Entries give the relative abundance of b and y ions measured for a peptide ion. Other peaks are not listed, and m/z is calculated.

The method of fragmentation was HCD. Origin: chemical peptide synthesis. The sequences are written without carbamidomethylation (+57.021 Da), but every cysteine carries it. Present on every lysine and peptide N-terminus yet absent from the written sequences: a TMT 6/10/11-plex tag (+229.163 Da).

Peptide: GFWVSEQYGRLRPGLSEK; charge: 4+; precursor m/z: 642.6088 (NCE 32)
376.2757/29% y1
434.2601/14% b2
505.3183/14% y2
544.9843/100% y12^3+
570.3089/29% b12^3+
592.3503/43% y3
620.3394/57% b3
719.4078/29% b4
806.4398/14% b5
859.5087/29% y6
935.4824/29% b6

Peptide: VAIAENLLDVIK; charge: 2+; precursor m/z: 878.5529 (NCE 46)
329.2386/77% b1
376.2757/40% y1
400.2757/100% b2
489.3598/18% y2
513.3598/43% b3
584.3969/25% b4
588.4282/15% y3
703.4551/5% y4
713.4395/20% b5
714.4372/4% y11^2+
816.5392/2% y5
827.4824/20% b6
940.5665/4% b7
1053.6505/1% b8
1168.6775/4% b9

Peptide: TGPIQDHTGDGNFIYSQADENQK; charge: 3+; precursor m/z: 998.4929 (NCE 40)
331.2179/20% b1
376.2757/38% y1
388.2393/23% b2
485.2921/4% b3
489.7639/20% b7^2+
504.3343/19% y2
531.2749/9% y7^2+
540.2878/16% b8^2+
568.7985/10% b9^2+
598.3762/28% b4
618.3773/17% y3
626.3120/19% b10^2+
654.8227/5% b11^2+
711.8442/26% b12^2+
726.4348/25% b5
747.4199/18% y4
785.3784/9% b13^2+
841.4617/100% b6
862.4468/13% y5
933.4839/16% y6
978.5206/16% b7
1061.5425/5% y7
1079.5682/5% b8
1136.5897/3% b9
1148.5745/12% y8
1251.6167/4% b10
1311.6378/9% y9

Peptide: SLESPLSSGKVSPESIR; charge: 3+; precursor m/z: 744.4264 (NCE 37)
175.1190/100% y1
288.2030/11% y2
317.2022/60% b1
375.2350/61% y3
430.2863/38% b2
504.2776/2% y4
559.3289/93% b3
572.8480/8% y8^2+
601.3304/44% y5
644.8748/20% y10^2+
646.3609/94% b4
688.3624/59% y6
722.9242/53% b10^2+
743.4137/3% b5
744.9328/16% y12^2+
772.4584/34% b11^2+
787.4308/24% y7
793.4592/63% y13^2+
815.9744/42% b12^2+
836.9752/52% y14^2+
856.4977/19% b6
864.5009/1% b13^2+
901.4965/21% y15^2+
929.0221/29% b14^2+
943.5298/11% b7
958.0385/23% y16^2+
972.5381/19% b15^2+
1029.0802/28% b16^2+
1030.5618/12% b8
1087.5833/3% b9
1144.6887/2% y8
1201.7102/9% y9
1288.7422/11% y10
1375.7743/12% y11
1488.8583/3% y12
1585.9111/11% y13
1672.9431/5% y14
1801.9857/1% y15

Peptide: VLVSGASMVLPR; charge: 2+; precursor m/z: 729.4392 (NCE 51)
175.1190/56% y1
272.1717/40% y2
329.2386/100% b1
385.2558/8% y3
442.3227/70% b2
484.3242/5% y4
541.3911/33% b3
615.3647/2% y5
628.4232/18% b4
685.4446/33% b5
702.3967/2% y6
756.4817/35% b6
830.4553/2% y8
843.5137/29% b7
917.4873/3% y9
974.5542/2% b8
1016.5557/2% y10
1129.6398/2% y11

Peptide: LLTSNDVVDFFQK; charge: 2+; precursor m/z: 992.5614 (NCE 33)
343.2543/100% b1
376.2757/57% y1
456.3383/71% b2
504.3343/41% y2
557.3860/40% b3
644.4180/13% b4
651.4027/30% y3
758.4610/13% b5
798.4711/80% y4
873.4879/70% b6
913.4981/32% y5
972.5563/27% b7
1012.5665/23% y6
1071.6248/18% b8
1111.6349/27% y7
1186.6517/46% b9
1226.6619/8% y8
1333.7201/8% b10
1340.7048/5% y9
1427.7368/10% y10
1480.7885/4% b11
1528.7845/10% y11
1608.8470/3% b12
1641.8685/5% y12

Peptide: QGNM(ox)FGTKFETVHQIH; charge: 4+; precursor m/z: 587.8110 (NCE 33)
120.0811/58% immonium F
156.0768/73% y1
267.6428/11% y4^2+
269.1608/14% y2
317.1770/3% y5^2+
367.7008/1% y6^2+
397.2194/11% y3
415.2502/14% b2
432.2221/2% y7^2+
490.2752/2% y10^3+
509.2823/2% y11^3+
529.2932/100% b3
534.2783/24% y4
558.3051/2% y12^3+
633.3467/6% y5
651.3416/2% b13^3+
669.8657/9% b8^2+
676.3286/40% b4
684.3853/8% y9^2+
694.0277/3% b14^3+
734.3944/12% y6
734.9091/11% y10^2+
763.4199/30% y11^2+
807.9211/4% b10^2+
823.3970/3% b5
836.9540/11% y12^2+
858.4450/4% b11^2+
863.4370/5% y7
880.4185/2% b6
1010.5054/4% y8

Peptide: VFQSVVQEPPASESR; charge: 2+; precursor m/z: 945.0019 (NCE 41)
175.1190/28% y1
262.1510/39% y2
329.2386/71% b1
372.1878/1% y7^2+
391.1936/4% y3
476.3070/35% b2
478.2256/6% y4
549.2627/4% y5
550.2725/2% y10^2+
604.3656/40% b3
646.3155/10% y6
691.3976/49% b4
707.3521/2% y13^2+
743.3682/100% y7
790.4661/32% b5
872.4108/4% y8
889.5345/18% b6
1000.4694/4% y9
1017.5930/8% b7
1099.5378/7% y10
1146.6356/3% b8
1198.6062/3% y11
1285.6383/6% y12
1413.6969/3% y13
1560.7653/4% y14